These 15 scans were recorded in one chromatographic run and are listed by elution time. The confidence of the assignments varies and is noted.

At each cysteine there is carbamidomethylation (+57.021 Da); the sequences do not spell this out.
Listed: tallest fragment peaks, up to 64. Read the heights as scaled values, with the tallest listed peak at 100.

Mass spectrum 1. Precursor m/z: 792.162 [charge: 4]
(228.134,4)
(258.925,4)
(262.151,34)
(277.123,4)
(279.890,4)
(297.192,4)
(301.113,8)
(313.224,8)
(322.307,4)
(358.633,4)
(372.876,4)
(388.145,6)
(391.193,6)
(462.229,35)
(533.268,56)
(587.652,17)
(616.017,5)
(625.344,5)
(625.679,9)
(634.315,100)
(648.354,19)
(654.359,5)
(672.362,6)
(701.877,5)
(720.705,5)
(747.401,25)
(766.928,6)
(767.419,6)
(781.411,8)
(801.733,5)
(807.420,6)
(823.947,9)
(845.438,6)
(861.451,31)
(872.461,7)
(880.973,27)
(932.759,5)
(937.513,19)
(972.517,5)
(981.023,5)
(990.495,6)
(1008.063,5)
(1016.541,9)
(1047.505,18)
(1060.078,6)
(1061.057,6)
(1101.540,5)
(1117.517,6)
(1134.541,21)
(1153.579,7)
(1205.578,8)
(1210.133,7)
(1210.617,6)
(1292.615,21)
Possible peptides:
- AKLGAVQN(deam)RLEHTINNLSASGENLTAAESR	0.80
- AKLGAVQNRLEHTIN(deam)NLSASGENLTAAESR	0.10
- AKLGAVQ(deam)NRLEHTINNLSASGENLTAAESR	0.05
Same sequence; the site is what is uncertain.
Fragment matches for the leading candidate: y2 = 262.151 | y3 = 391.193 | y4 = 462.229 | y5 = 533.268 | y6 = 634.315 | y7 = 747.401 | y8 = 861.451 | y9 = 990.495 | y10 = 1047.505 | y11 = 1134.541 | y12 = 1205.578 | y13 = 1292.615 | b3 = 313.224 | b14²⁺ = 766.928 | b15²⁺ = 823.947 | b16²⁺ = 880.973 | b16³⁺ = 587.652 | b17²⁺ = 937.513 | b17³⁺ = 625.344 | b18²⁺ = 981.023 | b18³⁺ = 654.359 | b19²⁺ = 1016.541 | b20²⁺ = 1060.078 | b23²⁺ = 1210.133 | y11-NH3 = 1117.517 | b13-NH3²⁺ = 701.877 | b16-NH3²⁺ = 872.461 | b18-NH3²⁺ = 972.517 | internal VQ = 228.134 | internal GEN = 301.113 | internal SGEN = 388.145 | b17³⁺ iso1 = 625.679

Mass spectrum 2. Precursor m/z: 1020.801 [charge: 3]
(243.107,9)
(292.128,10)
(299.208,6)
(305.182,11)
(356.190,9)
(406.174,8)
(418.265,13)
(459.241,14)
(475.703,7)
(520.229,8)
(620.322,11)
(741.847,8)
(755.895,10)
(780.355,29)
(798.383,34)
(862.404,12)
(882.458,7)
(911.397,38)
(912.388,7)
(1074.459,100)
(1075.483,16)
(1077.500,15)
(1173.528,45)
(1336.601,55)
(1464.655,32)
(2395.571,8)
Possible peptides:
- KAVCPSGTFEYQNLQYVYMCSDLGTK with an M+1 precursor	0.99
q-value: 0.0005
Fragment matches: y3 = 305.182 | y4 = 418.265 | y6 = 620.322 | y7 = 780.355 | y8 = 911.397 | y9 = 1074.459 | y10 = 1173.528 | y11 = 1336.601 | y12 = 1464.655 | b3 = 299.208 | b4 = 459.241 | b10 = 1077.500 | b13²⁺ = 741.847 | b14²⁺ = 798.383 | b15²⁺ = 862.404 | internal QN = 243.107 | internal YQ = 292.128 | internal QNL = 356.190 | internal YQN = 406.174

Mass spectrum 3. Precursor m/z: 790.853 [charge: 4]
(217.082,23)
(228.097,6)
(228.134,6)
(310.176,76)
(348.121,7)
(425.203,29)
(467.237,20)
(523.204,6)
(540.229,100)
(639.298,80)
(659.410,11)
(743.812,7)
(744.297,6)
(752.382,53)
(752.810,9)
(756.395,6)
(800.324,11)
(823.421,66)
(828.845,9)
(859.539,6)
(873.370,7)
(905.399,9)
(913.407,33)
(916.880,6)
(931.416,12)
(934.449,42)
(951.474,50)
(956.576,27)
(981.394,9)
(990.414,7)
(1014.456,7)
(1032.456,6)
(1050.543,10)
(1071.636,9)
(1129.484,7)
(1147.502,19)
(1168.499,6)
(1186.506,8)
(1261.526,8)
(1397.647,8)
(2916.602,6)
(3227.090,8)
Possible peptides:
- EYTEHASITDGGNETSASEMVQALVN(deam)DYK	0.99
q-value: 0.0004
Fragment matches: y2 = 310.176 | y3 = 425.203 | y4 = 540.229 | y5 = 639.298 | y6 = 752.382 | y7 = 823.421 | y8 = 951.474 | y9 = 1050.543 | y12 = 1397.647 | b4 = 523.204 | b8 = 931.416 | b9 = 1032.456 | b10 = 1147.502 | b12 = 1261.526 | b14²⁺ = 752.810 | b19²⁺ = 990.414 | y8-NH3 = 934.449 | y8-H2O²⁺ = 467.237 | b7-H2O = 800.324 | b8-H2O = 913.407 | b9-H2O = 1014.456 | b10-H2O = 1129.484 | b11-H2O = 1186.506 | b14-H2O²⁺ = 743.812 | b14-NH3²⁺ = 744.297 | b17-H2O²⁺ = 873.370 | b18-H2O²⁺ = 916.880 | b19-H2O²⁺ = 981.394 | internal TD = 217.082 | internal VQ = 228.134 | internal SEM = 348.121

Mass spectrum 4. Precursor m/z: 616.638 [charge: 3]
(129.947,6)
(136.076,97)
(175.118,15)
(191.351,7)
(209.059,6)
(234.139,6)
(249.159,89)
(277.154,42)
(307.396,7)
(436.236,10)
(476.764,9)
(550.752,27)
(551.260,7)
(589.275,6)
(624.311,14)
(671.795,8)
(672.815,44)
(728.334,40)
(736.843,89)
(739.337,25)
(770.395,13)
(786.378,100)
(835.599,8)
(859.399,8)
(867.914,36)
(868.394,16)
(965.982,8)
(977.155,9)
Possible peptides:
- LYVQIMPLEDANTYR with a sodium ion in place of a proton (+21.982 Da); the site is not settled	0.90
Fragment matches: y1 = 175.118 | y5 = 624.311 | y6 = 739.337 | y9²⁺ = 550.752 | y11²⁺ = 672.815 | y12²⁺ = 736.843 | y13²⁺ = 786.378 | y14²⁺ = 867.914 | b2 = 277.154 | y12-NH3²⁺ = 728.334 | y14-NH3²⁺ = 859.399 | a2 = 249.159 | immonium Y = 136.076

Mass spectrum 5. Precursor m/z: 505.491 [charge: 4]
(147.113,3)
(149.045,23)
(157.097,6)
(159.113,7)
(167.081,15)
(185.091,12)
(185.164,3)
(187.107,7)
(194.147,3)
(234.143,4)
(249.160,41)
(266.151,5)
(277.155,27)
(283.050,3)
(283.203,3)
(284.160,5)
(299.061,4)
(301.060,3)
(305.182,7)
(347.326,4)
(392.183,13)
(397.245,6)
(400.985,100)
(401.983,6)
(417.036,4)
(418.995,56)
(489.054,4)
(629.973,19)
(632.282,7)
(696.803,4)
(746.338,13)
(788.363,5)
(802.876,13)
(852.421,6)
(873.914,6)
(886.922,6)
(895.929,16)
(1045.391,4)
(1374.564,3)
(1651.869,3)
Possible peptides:
- MPSVLVETAFITNASDASK and a calcium ion in place of two protons (+37.947 Da), position not fixed by the fragments	0.90
Fragment matches: y1 = 147.113 | y2 = 234.143 | y3 = 305.182 | y12²⁺ = 632.282 | y13²⁺ = 696.803 | y14²⁺ = 746.338 | y15²⁺ = 802.876 | y16²⁺ = 852.421 | y17²⁺ = 895.929 | y17-H2O²⁺ = 886.922

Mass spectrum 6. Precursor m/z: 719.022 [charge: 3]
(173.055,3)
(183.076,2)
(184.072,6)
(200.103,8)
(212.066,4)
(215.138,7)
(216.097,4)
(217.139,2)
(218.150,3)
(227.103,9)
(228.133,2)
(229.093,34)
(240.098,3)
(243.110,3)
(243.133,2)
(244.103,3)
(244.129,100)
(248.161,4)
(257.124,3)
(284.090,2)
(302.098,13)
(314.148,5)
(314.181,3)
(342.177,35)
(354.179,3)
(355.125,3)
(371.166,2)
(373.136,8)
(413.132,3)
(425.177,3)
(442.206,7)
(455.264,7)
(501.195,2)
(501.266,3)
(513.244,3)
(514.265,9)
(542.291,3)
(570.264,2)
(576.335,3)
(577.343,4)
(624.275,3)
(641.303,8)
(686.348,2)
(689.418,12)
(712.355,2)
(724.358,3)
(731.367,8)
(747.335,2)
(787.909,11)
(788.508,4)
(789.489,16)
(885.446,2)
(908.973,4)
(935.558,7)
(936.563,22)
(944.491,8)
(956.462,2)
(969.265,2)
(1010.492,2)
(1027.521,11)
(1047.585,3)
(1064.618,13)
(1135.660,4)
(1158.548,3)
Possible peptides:
- NNILSQASQAMLAQANQQPQ	0.90
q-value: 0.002
Cleavage: one end was not made by the enzyme
Fragment matches: y2 = 244.129 | b2 = 229.093 | b3 = 342.177 | b4 = 455.264 | b5 = 542.291 | b9 = 956.462 | b10 = 1027.521 | b11 = 1158.548 | y2-NH3 = 227.103 | y3-H2O = 354.179 | b2-NH3 = 212.066 | b7-NH3 = 724.358 | b10-NH3 = 1010.492 | a3 = 314.181 | internal QA = 200.103 | internal SQ = 216.097 | internal NI = 228.133 | internal NQ = 243.110 | internal QQ = 257.124 | internal QAN = 314.148 | internal NQQ = 371.166 | internal QANQ = 442.206

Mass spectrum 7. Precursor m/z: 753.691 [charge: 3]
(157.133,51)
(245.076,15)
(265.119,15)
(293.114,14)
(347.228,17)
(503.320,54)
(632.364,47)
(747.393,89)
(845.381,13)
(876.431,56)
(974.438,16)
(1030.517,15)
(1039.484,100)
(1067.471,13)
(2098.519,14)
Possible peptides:
- AIDESTIDEFVYEN(deam)EGVSLK	0.90
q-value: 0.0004
Fragment matches: y3 = 347.228 | y5 = 503.320 | y6 = 632.364 | y7 = 747.393 | y8 = 876.431 | y9 = 1039.484 | b8 = 845.381 | b9 = 974.438 | a2 = 157.133 | internal DE = 245.076 | internal YE-CO = 265.119 | internal YE = 293.114

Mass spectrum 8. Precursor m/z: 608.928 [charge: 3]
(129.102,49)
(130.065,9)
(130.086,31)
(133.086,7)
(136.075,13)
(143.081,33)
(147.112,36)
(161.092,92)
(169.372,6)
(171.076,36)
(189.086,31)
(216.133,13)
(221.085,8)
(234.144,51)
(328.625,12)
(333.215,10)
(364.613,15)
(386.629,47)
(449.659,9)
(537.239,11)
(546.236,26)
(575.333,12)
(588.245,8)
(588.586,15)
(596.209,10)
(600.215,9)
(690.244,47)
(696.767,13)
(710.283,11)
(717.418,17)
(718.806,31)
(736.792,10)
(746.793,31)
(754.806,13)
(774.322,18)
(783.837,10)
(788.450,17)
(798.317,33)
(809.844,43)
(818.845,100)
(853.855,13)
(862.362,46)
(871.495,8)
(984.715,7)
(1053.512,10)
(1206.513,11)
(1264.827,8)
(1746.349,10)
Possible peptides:
- TSAEMVDWYEELVSK with a calcium ion in place of two protons (+37.947 Da) (unlocalised)	0.90
Fragment matches: y1 = 147.112 | y2 = 234.144 | y3 = 333.215 | y5 = 575.333 | y8 = 1053.512 | y11²⁺ = 718.806 | y13²⁺ = 818.845 | y13³⁺ = 546.236 | y14²⁺ = 862.362 | b2 = 189.086 | y1-H2O = 129.102 | y1-NH3 = 130.086 | y2-H2O = 216.133 | y12-H2O²⁺ = 774.322 | y13-H2O²⁺ = 809.844 | y14-NH3²⁺ = 853.855 | b2-H2O = 171.076 | a2 = 161.092 | immonium Y = 136.075

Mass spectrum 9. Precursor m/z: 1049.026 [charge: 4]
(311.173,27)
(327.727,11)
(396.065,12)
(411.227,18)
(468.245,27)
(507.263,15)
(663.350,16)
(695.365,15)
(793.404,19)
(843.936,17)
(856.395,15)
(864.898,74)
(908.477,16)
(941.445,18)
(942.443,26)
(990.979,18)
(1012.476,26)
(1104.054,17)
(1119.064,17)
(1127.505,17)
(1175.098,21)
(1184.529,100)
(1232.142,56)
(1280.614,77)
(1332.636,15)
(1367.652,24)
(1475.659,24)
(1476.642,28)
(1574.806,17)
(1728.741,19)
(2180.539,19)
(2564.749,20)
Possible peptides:
- VGVPYFVSEKPEELKEADAFILPGVGSFGDAMDNLGYTK with an M+3 precursor	0.90
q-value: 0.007
Fragment matches: y3 = 411.227 | y4 = 468.245 | y6 = 695.365 | y8 = 941.445 | y9 = 1012.476 | y10 = 1127.505 | y11 = 1184.529 | y14 = 1475.659 | y17²⁺ = 864.898 | b6 = 663.350 | b14 = 1574.806 | b21²⁺ = 1175.098 | y17-NH3²⁺ = 856.395 | internal PGVG = 311.173 | internal VPYF = 507.263 | y8 iso1 = 942.443

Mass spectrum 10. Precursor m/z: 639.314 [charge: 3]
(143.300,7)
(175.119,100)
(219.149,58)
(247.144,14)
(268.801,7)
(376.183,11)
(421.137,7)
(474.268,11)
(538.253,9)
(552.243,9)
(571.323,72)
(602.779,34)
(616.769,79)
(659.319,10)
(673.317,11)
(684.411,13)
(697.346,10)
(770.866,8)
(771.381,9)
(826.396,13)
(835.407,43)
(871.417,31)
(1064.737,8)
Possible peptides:
- FVEFFGPGIAELPLADR and a calcium ion in place of two protons (+37.947 Da), position not fixed by the fragments	0.40
- another sequence or form	0.60
Fragment matches: y1 = 175.119 | y4 = 474.268 | y5 = 571.323 | y6 = 684.411 | y13²⁺ = 697.346 | y14²⁺ = 770.866 | y15²⁺ = 835.407 | b2 = 247.144 | b3 = 376.183 | y10-NH3²⁺ = 538.253 | y15-H2O²⁺ = 826.396 | a2 = 219.149

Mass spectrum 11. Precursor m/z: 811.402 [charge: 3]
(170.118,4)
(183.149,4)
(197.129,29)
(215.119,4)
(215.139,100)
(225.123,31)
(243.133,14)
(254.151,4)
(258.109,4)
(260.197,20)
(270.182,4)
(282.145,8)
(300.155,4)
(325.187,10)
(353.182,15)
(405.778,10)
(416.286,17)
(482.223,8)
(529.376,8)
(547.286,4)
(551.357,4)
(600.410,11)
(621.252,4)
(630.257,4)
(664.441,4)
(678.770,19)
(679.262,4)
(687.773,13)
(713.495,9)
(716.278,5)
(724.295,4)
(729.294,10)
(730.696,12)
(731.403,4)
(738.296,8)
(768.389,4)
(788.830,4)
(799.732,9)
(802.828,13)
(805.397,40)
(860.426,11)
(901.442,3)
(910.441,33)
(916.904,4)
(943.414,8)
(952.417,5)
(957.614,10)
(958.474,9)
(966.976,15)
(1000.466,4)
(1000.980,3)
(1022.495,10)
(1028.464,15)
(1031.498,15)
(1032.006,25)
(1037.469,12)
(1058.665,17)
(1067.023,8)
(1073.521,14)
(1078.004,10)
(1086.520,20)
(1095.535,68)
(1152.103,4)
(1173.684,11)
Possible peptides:
- ELGAELTSEYQDTFPLAIGVLK and a calcium ion in place of two protons (+37.947 Da), position not fixed by the fragments	0.90
Fragment matches: y2 = 260.197 | y4 = 416.286 | y5 = 529.376 | y6 = 600.410 | y7 = 713.495 | y8²⁺ = 405.778 | y9 = 957.614 | y10 = 1058.665 | y11 = 1173.684 | y16²⁺ = 910.441 | y17²⁺ = 966.976 | y18²⁺ = 1031.498 | y19²⁺ = 1067.023 | y20²⁺ = 1095.535 | y20³⁺ = 730.696 | y21³⁺ = 768.389 | b2 = 243.133 | b3 = 300.155 | y16-H2O²⁺ = 901.442 | y17-NH3²⁺ = 958.474 | y18-H2O²⁺ = 1022.495 | y20-H2O²⁺ = 1086.520 | b2-H2O = 225.123 | b3-H2O = 282.145 | b4-H2O = 353.182 | b5-H2O = 482.223 | a2 = 215.139 | prec-H2O³⁺ = 805.397 | internal GAE = 258.109 | internal IGV = 270.182 | internal PLAIGV = 551.357 | y18²⁺ iso1 = 1032.006

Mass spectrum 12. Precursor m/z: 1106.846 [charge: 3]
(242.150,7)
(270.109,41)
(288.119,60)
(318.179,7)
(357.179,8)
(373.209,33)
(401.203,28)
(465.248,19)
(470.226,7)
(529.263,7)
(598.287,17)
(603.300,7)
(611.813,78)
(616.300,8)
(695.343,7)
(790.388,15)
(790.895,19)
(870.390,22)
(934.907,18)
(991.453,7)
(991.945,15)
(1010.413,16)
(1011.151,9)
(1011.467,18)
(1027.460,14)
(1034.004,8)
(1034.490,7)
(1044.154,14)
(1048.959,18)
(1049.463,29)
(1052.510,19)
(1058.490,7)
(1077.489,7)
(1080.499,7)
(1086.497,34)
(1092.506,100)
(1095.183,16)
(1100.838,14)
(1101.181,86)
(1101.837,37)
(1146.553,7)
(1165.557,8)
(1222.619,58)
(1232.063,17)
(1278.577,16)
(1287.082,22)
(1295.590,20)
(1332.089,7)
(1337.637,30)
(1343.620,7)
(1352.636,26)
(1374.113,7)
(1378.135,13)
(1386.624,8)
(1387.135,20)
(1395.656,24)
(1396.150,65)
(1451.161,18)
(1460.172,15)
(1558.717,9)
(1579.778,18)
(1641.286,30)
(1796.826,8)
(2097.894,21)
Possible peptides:
- ATDLQSIQDEISALTDEIDGISNRTEFNGK, carrying a calcium ion in place of two protons (+37.947 Da) at an undetermined site	0.40
- another sequence or form	0.60
Fragment matches: y3 = 318.179 | y4 = 465.248 | y6 = 695.343 | y9 = 1052.510 | y11 = 1222.619 | y11²⁺ = 611.813 | y12 = 1337.637 | y14 = 1579.778 | y14²⁺ = 790.388 | y19²⁺ = 1034.004 | y23²⁺ = 1295.590 | y25²⁺ = 1395.656 | y27³⁺ = 1011.151 | b3 = 288.119 | b4 = 401.203 | b5 = 529.263 | b6 = 616.300 | y9-H2O = 1034.490 | y11-NH3²⁺ = 603.300 | y23-NH3²⁺ = 1287.082 | y24-NH3²⁺ = 1343.620 | y25-H2O²⁺ = 1386.624 | y25-NH3²⁺ = 1387.135 | y26-NH3²⁺ = 1451.161 | b3-H2O = 270.109 | b6-H2O = 598.287 | a4 = 373.209 | prec-H2O³⁺ = 1100.838 | prec-NH3³⁺ = 1101.181 | internal LQ = 242.150 | internal DLQ = 357.179 | y14²⁺ iso1 = 790.895 | y25²⁺ iso1 = 1396.150

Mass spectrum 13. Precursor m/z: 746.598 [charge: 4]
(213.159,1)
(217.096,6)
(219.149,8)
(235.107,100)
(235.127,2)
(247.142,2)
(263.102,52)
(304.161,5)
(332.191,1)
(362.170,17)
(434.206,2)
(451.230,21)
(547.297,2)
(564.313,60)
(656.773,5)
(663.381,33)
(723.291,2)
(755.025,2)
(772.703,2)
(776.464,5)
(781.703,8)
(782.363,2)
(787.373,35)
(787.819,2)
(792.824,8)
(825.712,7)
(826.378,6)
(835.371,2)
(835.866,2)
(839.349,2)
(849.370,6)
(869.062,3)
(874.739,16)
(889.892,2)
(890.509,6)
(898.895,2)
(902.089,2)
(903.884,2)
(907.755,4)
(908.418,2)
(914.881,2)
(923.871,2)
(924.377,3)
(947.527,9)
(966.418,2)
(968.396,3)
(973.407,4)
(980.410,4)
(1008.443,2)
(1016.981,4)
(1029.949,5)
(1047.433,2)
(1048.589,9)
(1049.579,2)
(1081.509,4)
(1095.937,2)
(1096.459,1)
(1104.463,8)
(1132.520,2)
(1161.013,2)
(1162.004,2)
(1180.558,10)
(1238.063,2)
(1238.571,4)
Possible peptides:
- DFVFDPTEGFLVASNEETGNLVLFER + a calcium ion in place of two protons (+37.947 Da) (site open)	0.90
Fragment matches: y2 = 304.161 | y3 = 451.230 | y4 = 564.313 | y5 = 663.381 | y5²⁺ = 332.191 | y6 = 776.464 | y7 = 890.509 | y8 = 947.527 | y9 = 1048.589 | y18²⁺ = 1016.981 | y19²⁺ = 1081.509 | y21²⁺ = 1180.558 | y22²⁺ = 1238.063 | b2 = 263.102 | b3 = 362.170 | y3-NH3 = 434.206 | a2 = 235.107 | internal LV = 213.159 | internal FV-CO = 219.149 | internal FV = 247.142 | y22²⁺ iso1 = 1238.571

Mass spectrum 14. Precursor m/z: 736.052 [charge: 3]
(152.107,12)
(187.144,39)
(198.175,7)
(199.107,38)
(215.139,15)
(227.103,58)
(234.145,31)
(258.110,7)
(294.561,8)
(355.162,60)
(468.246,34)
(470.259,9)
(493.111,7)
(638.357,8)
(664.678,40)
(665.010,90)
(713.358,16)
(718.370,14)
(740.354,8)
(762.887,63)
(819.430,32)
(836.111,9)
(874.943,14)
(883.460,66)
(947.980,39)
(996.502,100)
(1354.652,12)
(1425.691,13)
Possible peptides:
- LTPEQIVAGAMELLNEAGISK, carrying a sodium ion in place of a proton (+21.982 Da) at an undetermined site	0.40
- another sequence or form	0.60
Fragment matches: y2 = 234.145 | y7 = 718.370 | y13 = 1354.652 | y14 = 1425.691 | y14²⁺ = 713.358 | y15²⁺ = 762.887 | y16²⁺ = 819.430 | y17²⁺ = 883.460 | y18²⁺ = 947.980 | y19²⁺ = 996.502 | b2 = 215.139 | y17-NH3²⁺ = 874.943 | a2 = 187.144 | internal TP = 199.107 | internal PE = 227.103 | internal EQ = 258.110 | internal PEQ = 355.162 | internal PEQI = 468.246 | internal EQIV = 470.259

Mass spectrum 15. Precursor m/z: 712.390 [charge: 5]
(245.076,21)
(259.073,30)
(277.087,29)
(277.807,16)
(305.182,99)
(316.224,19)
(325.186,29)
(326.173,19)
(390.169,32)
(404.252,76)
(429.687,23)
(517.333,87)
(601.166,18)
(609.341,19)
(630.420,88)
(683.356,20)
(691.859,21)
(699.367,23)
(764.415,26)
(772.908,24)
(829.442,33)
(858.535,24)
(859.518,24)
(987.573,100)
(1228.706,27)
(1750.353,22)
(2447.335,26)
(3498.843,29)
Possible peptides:
- EM(ox)LPIVDKPTIQYIIEEAVEAGIEDIIIVTGK with an M+2 precursor	0.90
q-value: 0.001
Fragment matches: y3 = 305.182 | y4 = 404.252 | y5 = 517.333 | y6 = 630.420 | y8 = 858.535 | y9 = 987.573 | y12 = 1228.706 | b2 = 277.087 | b3 = 390.169 | b6 = 699.367 | b13²⁺ = 772.908 | b14²⁺ = 829.442 | b2-H2O = 259.073 | b3-CH4SO = 326.173 | internal ED = 245.076

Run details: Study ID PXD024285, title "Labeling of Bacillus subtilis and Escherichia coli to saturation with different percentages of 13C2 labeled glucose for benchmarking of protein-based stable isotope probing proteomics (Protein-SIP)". The study's record names Escherichia coli and Bacillus subtilis subsp. subtilis 6051-HGW. Conditions of this sample: strain: ATCC 6051; material: cells; medium: Bacillus minimal medium with glucose; treatment: glucose-2-13C labeling; dose: 0% 13C2 glucose (natural abundance). Proteins were cut into peptides with trypsin. Fragmentation by HCD; spectra measured on Q Exactive Plus.